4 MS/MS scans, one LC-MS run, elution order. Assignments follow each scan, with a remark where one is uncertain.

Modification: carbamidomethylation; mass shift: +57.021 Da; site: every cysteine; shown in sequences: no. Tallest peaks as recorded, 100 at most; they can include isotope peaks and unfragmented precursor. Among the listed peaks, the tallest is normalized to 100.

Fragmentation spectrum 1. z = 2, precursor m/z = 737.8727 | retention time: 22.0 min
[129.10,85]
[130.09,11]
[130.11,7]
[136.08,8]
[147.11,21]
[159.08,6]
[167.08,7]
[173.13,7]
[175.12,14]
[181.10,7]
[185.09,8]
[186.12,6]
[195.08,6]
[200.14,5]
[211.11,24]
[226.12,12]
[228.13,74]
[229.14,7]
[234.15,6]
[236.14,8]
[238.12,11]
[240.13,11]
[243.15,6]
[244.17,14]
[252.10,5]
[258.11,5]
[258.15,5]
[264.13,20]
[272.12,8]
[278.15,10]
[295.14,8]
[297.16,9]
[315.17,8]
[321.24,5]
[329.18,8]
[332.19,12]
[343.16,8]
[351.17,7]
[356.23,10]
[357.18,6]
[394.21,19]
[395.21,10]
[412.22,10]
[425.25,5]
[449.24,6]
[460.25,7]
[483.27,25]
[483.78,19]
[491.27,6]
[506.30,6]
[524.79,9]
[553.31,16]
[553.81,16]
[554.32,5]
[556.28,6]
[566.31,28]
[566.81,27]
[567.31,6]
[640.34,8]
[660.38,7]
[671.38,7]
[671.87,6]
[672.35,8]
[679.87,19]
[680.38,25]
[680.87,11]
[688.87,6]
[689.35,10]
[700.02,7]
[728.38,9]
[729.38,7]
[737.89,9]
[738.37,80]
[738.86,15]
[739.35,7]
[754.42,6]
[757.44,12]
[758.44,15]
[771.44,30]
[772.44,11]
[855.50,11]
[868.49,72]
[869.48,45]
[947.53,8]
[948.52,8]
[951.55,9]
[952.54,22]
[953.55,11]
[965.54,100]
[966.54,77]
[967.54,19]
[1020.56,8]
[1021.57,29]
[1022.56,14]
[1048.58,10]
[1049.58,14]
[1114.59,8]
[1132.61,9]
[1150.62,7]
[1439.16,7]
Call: VQTT[Phospho]PPPTIQGQK
Match probability: 99%
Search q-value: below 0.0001
Source protein: AP2-associated protein kinase 1 (Aak1, Q3UHJ0)
Peaks accounted for: 129.10 -> y1-H2O | 130.09 -> y1-NH3 | 130.11 -> y1-H2O isotope | 147.11 -> y1 | 200.14 -> a2 | 211.11 -> b2-NH3 | 228.13 -> b2 | 229.14 -> b2 isotope | 258.15 -> y2-NH3 | 315.17 -> y3-NH3 | 329.18 -> b3 | 332.19 -> y3 | 412.22 -> b4-H3PO4 | 460.25 -> y4 | 483.27 -> y9++ | 483.78 -> y9++ isotope | 506.30 -> int PPPTI | 524.79 -> y10-H3PO4++ | 771.44 -> y7 | 772.44 -> y7 isotope | 868.49 -> y8 | 869.48 -> y8 isotope | 947.53 -> y9-H2O | 948.52 -> y9-H2O isotope | 965.54 -> y9 | 966.54 -> y9 isotope | 967.54 -> y9 2nd isotope | 1048.58 -> y10-H3PO4

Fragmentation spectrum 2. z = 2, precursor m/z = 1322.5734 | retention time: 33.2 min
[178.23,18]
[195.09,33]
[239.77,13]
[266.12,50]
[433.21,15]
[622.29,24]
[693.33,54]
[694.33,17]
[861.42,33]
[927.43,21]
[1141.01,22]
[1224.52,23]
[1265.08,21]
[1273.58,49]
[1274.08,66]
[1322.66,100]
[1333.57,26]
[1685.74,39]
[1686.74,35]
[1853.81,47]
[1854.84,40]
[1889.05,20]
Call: GHAPSTAAPAPSPAPMSSSVQS[Phospho]DEER
Match probability: 25%
Alternatives: GHAPSTAAPAPSPAPMSSS[Phospho]VQSDEER [20%]; GHAPSTAAPAPSPAPMSS[Phospho]SVQSDEER [20%]; GHAPSTAAPAPSPAPMS[Phospho]SSVQSDEER [20%]
Source protein: Transmembrane protein 163 (Tmem163, Q8C996)
Peaks accounted for for the first candidate: 195.09 -> b2 | 266.12 -> b3 | 433.21 -> y3 | 622.29 -> b7 | 693.33 -> b8 | 861.42 -> b10 | 927.43 -> y18-H3PO4++ | 1141.01 -> y23-H3PO4++ | 1273.58 -> parent-H3PO4++ | 1274.08 -> parent-H3PO4++ isotope | 1333.57 -> y12-H3PO4 | 1685.74 -> y16-H3PO4 | 1686.74 -> y16-H3PO4 isotope

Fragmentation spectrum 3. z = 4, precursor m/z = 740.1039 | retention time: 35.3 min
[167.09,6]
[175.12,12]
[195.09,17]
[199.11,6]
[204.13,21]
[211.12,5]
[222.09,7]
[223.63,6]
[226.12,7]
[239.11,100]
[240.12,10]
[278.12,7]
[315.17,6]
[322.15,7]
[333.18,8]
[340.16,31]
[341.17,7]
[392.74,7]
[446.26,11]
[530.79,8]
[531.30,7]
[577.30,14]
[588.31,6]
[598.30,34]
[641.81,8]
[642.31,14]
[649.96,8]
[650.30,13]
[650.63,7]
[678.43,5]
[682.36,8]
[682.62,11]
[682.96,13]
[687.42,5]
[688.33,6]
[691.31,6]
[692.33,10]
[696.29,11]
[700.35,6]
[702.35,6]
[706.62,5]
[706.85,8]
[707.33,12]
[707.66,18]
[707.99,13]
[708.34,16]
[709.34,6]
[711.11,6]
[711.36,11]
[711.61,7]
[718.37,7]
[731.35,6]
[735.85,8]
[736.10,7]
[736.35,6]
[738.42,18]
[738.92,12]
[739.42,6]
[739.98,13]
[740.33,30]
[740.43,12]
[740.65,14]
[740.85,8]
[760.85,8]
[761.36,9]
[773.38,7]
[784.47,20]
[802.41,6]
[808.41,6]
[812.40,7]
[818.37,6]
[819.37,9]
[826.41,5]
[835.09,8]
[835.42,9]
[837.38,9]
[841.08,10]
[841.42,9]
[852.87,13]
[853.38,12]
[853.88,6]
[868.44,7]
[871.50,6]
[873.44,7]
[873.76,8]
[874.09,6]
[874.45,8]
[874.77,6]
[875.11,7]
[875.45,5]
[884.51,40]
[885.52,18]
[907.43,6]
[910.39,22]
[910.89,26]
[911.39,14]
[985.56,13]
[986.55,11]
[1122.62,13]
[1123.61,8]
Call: THTPSPTS[Phospho]PKSNS[Phospho]PQKHTPVLELEGK
Match probability: 35%
Alternatives: THTPS[Phospho]PTSPKSNS[Phospho]PQKHTPVLELEGK [20%]; THTPSPTS[Phospho]PKS[Phospho]NSPQKHTPVLELEGK [10%]; THTPS[Phospho]PTSPKS[Phospho]NSPQKHTPVLELEGK [5%]
Peaks accounted for for the first candidate: 167.09 -> y3++ | 204.13 -> y2 | 211.12 -> a2 | 239.11 -> b2 | 240.12 -> b2 isotope | 315.17 -> y3-H2O | 322.15 -> b3-H2O | 333.18 -> y3 | 340.16 -> b3 | 341.17 -> b3 isotope | 446.26 -> y4 | 735.85 -> parent-NH3++++ | 736.10 -> parent-NH3++++ isotope | 736.35 -> parent-NH3++++ 2nd isotope | 738.42 -> y13++ | 738.92 -> y13++ isotope | 739.42 -> y13++ 2nd isotope | 884.51 -> y8 | 885.52 -> y8 isotope | 985.56 -> y9 | 1122.62 -> y10

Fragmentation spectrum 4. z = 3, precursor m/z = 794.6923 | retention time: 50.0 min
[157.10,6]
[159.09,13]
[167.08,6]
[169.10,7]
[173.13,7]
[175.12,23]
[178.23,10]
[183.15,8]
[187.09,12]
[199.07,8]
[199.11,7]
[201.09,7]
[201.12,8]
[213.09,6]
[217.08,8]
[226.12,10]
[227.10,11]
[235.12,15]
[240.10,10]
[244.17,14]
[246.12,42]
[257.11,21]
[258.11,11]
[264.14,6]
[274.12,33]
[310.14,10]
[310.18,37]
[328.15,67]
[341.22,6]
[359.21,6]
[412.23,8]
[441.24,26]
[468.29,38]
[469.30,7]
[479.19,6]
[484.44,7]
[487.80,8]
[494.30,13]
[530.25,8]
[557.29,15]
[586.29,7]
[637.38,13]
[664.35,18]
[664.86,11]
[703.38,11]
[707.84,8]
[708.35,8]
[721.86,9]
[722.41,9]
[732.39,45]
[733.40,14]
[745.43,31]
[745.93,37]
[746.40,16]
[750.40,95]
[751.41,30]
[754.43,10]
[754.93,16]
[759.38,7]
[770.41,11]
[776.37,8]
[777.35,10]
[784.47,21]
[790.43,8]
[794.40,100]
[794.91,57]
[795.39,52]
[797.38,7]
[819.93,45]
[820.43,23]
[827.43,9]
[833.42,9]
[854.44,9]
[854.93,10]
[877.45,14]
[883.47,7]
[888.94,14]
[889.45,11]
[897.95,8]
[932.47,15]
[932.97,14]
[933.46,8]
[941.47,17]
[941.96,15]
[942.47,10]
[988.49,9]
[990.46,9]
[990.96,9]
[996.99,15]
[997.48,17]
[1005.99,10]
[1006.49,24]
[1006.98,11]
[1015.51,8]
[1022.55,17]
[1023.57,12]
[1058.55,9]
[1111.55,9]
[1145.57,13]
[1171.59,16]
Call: SWESSS[Phospho]PVDRPELEAASPTTR
Match probability: 95%
Source protein: Zinc finger C3HC-type protein 1 (Zc3hc1, Q80YV2)
Peaks accounted for: 159.09 -> immonium W | 175.12 -> y1 | 246.12 -> a2 | 274.12 -> b2 | 359.21 -> y3-H2O | 664.35 -> y12++ | 703.38 -> y7 | 721.86 -> y13++ | 819.93 -> y15++ | 820.43 -> y15++ isotope | 854.44 -> y16-H3PO4++ | 854.93 -> y16-H3PO4++ isotope | 897.95 -> y17-H3PO4++ | 941.47 -> y18-H3PO4++ | 990.46 -> y18++ | 990.96 -> y18++ isotope | 1005.99 -> y19-H3PO4++ | 1006.49 -> y19-H3PO4++ isotope | 1171.59 -> y11

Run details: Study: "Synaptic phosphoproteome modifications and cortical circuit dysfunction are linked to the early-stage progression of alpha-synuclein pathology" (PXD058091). Species sampled: Mus musculus. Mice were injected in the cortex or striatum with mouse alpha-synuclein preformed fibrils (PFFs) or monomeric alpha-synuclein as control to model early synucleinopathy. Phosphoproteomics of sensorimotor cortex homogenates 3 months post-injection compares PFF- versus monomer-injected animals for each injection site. Conditions of this sample: strain: C57; material: sensorimotor cortex homogenate; treatment: monomeric alpha-synuclein (control); time: 3 months post-injection; extract: phosphopeptide enrichment (PolyMAC). Digestion: trypsin. Spectra were acquired by HCD fragmentation; the instrument was Orbitrap Fusion Lumos.